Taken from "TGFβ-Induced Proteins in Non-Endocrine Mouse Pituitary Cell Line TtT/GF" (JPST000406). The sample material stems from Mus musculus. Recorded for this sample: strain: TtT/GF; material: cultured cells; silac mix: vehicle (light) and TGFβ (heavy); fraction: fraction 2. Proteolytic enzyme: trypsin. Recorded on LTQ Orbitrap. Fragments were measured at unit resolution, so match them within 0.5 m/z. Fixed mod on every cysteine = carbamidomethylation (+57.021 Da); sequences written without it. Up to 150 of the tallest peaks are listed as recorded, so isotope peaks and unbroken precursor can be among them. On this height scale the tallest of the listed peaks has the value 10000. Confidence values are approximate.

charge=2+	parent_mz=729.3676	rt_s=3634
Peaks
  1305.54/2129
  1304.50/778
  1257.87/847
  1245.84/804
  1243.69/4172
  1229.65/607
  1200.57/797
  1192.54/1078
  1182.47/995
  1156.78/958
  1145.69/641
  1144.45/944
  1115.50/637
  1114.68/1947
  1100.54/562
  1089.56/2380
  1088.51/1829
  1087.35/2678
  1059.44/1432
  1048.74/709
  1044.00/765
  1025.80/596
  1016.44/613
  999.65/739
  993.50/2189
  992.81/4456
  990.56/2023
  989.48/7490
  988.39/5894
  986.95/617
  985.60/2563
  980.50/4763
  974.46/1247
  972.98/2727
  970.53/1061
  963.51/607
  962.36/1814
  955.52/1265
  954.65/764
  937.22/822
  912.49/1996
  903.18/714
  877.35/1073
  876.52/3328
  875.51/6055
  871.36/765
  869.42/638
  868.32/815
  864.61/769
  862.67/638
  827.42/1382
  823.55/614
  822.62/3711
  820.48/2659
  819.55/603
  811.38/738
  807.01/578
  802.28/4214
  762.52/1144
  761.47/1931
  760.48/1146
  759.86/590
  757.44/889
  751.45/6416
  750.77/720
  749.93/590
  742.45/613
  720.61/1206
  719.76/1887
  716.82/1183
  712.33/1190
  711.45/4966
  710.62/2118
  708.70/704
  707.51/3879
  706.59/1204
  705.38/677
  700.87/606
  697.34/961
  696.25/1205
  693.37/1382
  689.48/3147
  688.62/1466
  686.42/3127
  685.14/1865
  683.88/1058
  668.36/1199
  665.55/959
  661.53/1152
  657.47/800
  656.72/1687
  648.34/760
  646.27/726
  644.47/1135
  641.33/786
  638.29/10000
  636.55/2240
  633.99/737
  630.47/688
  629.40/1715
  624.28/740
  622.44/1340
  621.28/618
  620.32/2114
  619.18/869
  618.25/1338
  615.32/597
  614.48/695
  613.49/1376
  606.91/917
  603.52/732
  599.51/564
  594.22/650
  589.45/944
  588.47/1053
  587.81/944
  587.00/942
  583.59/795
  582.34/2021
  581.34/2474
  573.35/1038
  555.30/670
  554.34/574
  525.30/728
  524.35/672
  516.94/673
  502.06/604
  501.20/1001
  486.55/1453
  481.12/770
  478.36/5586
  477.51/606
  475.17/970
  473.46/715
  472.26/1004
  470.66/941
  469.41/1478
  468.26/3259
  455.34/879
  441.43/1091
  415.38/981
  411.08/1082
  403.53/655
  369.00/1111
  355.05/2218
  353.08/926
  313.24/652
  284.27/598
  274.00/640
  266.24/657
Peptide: TIEEYAICPDLK(+6.02)
Conf.: 99%
Modified residues: a heavy SILAC label on K12; Calculated monoisotopic mass: 1456.7215 Da; Error: -0.6 ppm; Intensity explained: 24%; Species: Mus musculus
Annotated peaks:
ion	m/z
y2	266.24
b4-H2O	455.34
y4	478.36
y10++	622.44
y5	638.29
b6-H2O	689.48
b6	707.51
b6 M+1	708.70
y6	751.45
b7	820.48
y7	822.62
y7 M+1	823.55
b8	980.50
y8	985.60
y9	1114.68
y9 M+1	1115.50
b10	1192.54
y10	1243.69